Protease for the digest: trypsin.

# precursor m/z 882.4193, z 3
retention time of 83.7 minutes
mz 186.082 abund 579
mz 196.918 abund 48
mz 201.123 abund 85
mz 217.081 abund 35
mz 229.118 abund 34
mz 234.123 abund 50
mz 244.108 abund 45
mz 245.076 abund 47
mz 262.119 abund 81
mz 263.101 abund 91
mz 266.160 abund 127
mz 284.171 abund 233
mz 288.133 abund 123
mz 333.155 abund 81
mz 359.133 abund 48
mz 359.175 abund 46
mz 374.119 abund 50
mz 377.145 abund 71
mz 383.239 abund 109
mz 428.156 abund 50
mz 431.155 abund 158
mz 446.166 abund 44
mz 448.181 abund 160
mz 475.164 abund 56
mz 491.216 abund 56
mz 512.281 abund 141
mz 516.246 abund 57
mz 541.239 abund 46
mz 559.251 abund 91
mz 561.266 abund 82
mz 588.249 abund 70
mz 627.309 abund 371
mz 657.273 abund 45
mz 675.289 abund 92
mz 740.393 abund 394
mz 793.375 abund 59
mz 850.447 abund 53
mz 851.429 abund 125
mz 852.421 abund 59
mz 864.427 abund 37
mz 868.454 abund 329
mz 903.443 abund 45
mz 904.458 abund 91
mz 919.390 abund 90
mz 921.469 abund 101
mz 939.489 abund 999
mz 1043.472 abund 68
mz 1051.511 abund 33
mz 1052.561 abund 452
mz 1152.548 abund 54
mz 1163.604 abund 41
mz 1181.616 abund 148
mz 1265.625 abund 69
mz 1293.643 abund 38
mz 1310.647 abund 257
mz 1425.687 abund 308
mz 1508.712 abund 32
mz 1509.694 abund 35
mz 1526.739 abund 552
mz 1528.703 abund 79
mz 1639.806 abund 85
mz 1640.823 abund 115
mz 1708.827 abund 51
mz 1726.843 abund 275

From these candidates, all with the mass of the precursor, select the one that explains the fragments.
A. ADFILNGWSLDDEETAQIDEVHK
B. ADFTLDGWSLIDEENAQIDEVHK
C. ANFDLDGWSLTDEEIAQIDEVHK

Answer C: ANFDLDGWSLTDEEIAQIDEVHK.

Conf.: high
Annotated peaks:
939.489: y8
1526.739: y13
1052.561: y9
740.393: y6
627.309: y5
868.454: y7
1425.687: y12
1726.843: y15
1310.647: y11
284.171: y2
448.181: b4
431.155: b4-17
1181.616: y10
512.281: y4
266.160: y2-18
851.429: y7-17
383.239: y3
921.469: y8-18
263.101: int. FD
919.390: b8
201.123: int. SL
1639.806: y14
561.266: b5
262.119: int. NF
333.155: b3
377.145: int. NFD
491.216: int. FDLD
475.164: int. TDEE
850.447: y7-18
1708.827: y15-18
234.123: int. NF-28
374.119: int. DEE
359.133: int. DGW
245.076: int. DE
244.108: int. GW
446.166: int. DGWS
1163.604: y10-18
1293.643: y11-17
1509.694: y13-17
217.081: int. TD
229.118: int. DL
1508.712: y13-18